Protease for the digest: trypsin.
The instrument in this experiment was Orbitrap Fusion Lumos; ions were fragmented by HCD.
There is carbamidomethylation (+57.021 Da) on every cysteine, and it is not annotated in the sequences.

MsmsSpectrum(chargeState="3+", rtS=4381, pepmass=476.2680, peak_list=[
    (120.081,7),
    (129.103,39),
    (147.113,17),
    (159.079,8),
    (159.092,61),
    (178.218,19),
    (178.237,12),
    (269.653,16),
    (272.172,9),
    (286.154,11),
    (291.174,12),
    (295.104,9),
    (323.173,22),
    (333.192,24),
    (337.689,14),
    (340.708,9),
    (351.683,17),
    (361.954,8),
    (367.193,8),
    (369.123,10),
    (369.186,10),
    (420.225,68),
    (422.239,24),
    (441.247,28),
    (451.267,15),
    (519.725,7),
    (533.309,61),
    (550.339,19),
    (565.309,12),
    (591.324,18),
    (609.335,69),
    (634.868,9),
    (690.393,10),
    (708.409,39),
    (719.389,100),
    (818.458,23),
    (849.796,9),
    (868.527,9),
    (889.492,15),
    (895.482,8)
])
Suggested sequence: GTKPGPAVWLSWK (very strong, 99%)
Modifications: none
Chemical formula: C69H103N17O16
Calculated monoisotopic mass: 1425.7769 Da
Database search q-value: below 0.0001
Order not fixed by the main ion series: G1-T2, K3-G5
Interpreted peaks:
| m/z | ion |
|---|---|
| 129.103 | y1-H2O |
| 147.113 | y1 |
| 159.079 | b2 |
| 159.092 | imm(W) |
| 269.653 | b6²⁺ |
| 286.154 | int VW |
| 323.173 | int PGPA |
| 333.192 | y2 |
| 351.683 | y5-NH3²⁺ |
| 367.193 | b4-NH3 |
| 420.225 | y3 |
| 422.239 | int PGPAV |
| 441.247 | b5 |
| 533.309 | y4 |
| 591.324 | b7-H2O |
| 609.335 | b7 |
| 634.868 | y11²⁺ |
| 690.393 | b8-H2O |
| 708.409 | b8 |
| 719.389 | y5 |
| 818.458 | y6 |
| 889.492 | y7 |